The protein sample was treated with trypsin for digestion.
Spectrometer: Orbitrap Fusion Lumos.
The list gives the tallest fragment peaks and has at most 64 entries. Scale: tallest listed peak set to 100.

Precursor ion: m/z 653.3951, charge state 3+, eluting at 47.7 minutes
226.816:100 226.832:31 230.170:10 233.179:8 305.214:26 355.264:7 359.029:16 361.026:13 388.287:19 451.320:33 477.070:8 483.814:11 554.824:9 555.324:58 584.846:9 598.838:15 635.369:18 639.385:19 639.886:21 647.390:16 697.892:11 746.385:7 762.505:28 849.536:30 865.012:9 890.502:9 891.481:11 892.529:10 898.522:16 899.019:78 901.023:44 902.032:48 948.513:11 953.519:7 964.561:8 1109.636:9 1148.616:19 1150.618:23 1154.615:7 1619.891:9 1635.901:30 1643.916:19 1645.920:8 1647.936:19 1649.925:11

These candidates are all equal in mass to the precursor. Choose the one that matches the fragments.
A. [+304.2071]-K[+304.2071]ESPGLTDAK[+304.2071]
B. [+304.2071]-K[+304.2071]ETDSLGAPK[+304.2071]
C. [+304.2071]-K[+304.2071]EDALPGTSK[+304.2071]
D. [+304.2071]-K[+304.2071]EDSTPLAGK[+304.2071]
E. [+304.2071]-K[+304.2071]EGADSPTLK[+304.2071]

E fits best. Totals of matched b and y ions: 1 for A, 1 for B, 1 for C, 1 for D and 8 for E.

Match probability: 99%
Matched peaks: whole tag (305.214), y1 (451.320), b5²⁺ (555.324), b6²⁺ (598.838), p-H2O³⁺ (647.390), b8²⁺ (697.892), y4 (762.505), y5 (849.536), y6 (964.561), b5 (1109.636)